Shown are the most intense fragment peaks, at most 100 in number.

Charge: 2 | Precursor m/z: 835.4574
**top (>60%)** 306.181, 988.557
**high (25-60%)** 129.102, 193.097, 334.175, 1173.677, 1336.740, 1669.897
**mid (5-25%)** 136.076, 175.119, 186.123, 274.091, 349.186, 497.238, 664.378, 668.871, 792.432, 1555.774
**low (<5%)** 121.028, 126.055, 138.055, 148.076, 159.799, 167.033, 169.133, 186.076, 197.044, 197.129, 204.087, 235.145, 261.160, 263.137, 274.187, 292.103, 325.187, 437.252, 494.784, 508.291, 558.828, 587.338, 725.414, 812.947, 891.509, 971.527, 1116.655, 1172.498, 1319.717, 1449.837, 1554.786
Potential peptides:
* (cam)-YIYGKPVQGVAYVR: very likely, 85%
Modifications: carbamidomethylation on the N-terminus
Chemical formula: C79H120N20O20
Theoretical neutral mass: 1668.8988 Da
Bond coverage: 12 of 13
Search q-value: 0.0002
Neutral mass: 1668.900 Da
Residues the ladder does not order: G9-V10
What each peak is:
| m/z | ion |
|---|---|
| 175.119 | y1 |
| 274.187 | y2 |
| 437.252 | y3 |
| 508.291 | y4 |
| 664.378 | y6 |
| 792.432 | y7 |
| 891.509 | y8 |
| 988.557 | y9 |
| 494.784 | y9^2 |
| 1116.655 | y10 |
| 558.828 | y10^2 |
| 1173.677 | y11 |
| 587.338 | y11^2 |
| 1336.740 | y12 |
| 668.871 | y12^2 |
| 1449.837 | y13 |
| 725.414 | y13^2 |
| 334.175 | b2 |
| 497.238 | b3 |
| 971.527 | y9-17 |
| 1319.717 | y12-17 |
| 193.097 | a1 |
| 306.181 | a2 |
| 1669.897 | precursor |
| 169.133 | int(PV-28) |
| 186.123 | int(GK) |
| 197.129 | int(PV) |
| 235.145 | int(YV-28) |
| 263.137 | int(YV) |
| 325.187 | int(PVQ) |
| 349.186 | int(YGK) |
| 136.076 | immonium Y |

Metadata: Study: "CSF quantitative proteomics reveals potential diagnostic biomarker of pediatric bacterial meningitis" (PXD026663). Biological source: Homo sapiens. Sample details: material: cerebrospinal fluid. enzyme=trypsin. The instrument was Q Exactive. Peaks come from MaxQuant's processed lists, in which most multiply charged fragments are given as 1+.